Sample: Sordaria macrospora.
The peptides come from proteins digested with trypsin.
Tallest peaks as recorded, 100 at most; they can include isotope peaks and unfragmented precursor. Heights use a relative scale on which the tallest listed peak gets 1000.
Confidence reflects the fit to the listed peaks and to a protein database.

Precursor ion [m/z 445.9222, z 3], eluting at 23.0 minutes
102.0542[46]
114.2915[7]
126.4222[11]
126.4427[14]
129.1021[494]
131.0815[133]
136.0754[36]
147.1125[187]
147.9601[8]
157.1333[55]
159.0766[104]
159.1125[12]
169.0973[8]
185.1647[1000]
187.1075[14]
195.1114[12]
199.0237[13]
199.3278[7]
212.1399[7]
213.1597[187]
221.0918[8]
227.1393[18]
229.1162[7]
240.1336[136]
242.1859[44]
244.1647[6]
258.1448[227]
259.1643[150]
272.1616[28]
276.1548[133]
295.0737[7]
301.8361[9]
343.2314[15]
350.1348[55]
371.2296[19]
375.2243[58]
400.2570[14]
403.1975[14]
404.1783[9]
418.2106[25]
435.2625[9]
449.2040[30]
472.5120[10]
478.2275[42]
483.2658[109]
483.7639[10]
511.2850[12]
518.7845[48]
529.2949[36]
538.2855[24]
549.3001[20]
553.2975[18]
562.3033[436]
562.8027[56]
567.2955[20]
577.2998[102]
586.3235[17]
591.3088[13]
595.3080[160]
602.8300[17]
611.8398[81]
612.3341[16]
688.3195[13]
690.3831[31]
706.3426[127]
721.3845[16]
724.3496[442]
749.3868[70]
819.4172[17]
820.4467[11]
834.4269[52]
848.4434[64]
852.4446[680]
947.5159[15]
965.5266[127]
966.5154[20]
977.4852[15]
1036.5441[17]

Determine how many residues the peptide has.
12 residues long.

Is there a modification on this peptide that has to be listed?
No modification to report.

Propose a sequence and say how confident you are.
LVSAIKEGYVEK [0.99]

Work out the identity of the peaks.
147.11 y1
276.15 y2
375.22 y3
538.29 y4
595.31 y5
724.35 y6
852.44 y7
965.53 y8
483.27 y8(2+)
518.78 y9(2+)
562.30 y10(2+)
611.84 y11(2+)
213.16 b2
371.23 b4
129.10 y1-H2O
258.14 y2-H2O
577.30 y5-H2O
706.34 y6-H2O
834.43 y7-H2O
418.21 y7-NH3(2+)
947.52 y8-H2O
553.30 y10-H2O(2+)
602.83 y11-H2O(2+)
586.32 b11-H2O(2+)
185.16 a2
343.23 a4
131.08 internal SA-CO
159.08 internal SA
159.11 internal VS-CO
169.10 internal VS-H2O
187.11 internal VS
221.09 internal GY
229.12 internal VE
242.19 internal IK
272.16 internal SAI
350.13 internal EGY
400.26 internal SAIK
449.20 internal EGYV
478.23 internal KEGY
102.05 imm(E)
136.08 imm(Y)
483.76 y8(2+) 13C
562.80 y10(2+) 13C